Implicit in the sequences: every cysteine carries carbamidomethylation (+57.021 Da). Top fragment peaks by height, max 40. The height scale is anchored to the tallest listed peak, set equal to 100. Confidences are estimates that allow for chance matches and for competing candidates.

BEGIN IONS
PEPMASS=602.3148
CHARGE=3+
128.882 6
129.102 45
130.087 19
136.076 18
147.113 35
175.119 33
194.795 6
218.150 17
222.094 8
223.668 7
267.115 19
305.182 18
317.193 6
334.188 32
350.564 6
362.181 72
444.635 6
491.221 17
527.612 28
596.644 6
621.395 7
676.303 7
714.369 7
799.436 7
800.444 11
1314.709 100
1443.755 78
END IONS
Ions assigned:
175.12: y_1+ +R
317.19: y_3+ +AA
1314.71: y_12+
1443.76: y_13+ +E
527.61: y_14+++ +H
362.18: b_3+ +[-17.0265]-QLH
491.22: b_4+ +E
676.30: b_6+ +GQ
334.19: a_3+
596.64: precursor-NH3+++
Proposed peptide: [-17.0265]-QLHEGQTVVERVEAAR - 0.90
Modifications: cyclisation to pyroglutamate on the N-terminus; Theoretical neutral mass: 1803.9228 Da; Share of listed intensity explained: 61%; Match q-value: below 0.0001; Species: Nitrososphaera viennensis; Residues the ladder does not order: Q1-L2, G5-Q6, T7-E13

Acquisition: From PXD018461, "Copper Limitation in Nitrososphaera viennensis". The sample analysed here came from Nitrososphaera viennensis EN76. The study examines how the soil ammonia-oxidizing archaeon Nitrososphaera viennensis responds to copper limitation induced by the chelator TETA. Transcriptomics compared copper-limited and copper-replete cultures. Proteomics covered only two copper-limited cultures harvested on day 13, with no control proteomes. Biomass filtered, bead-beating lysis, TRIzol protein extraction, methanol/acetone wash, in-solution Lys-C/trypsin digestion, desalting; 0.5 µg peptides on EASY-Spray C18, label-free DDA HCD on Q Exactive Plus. The digesting enzyme was trypsin. Note that the instrument was Q Exactive Plus. Multiply charged fragments may be listed at their singly charged m/z, since the data were charge-deconvoluted.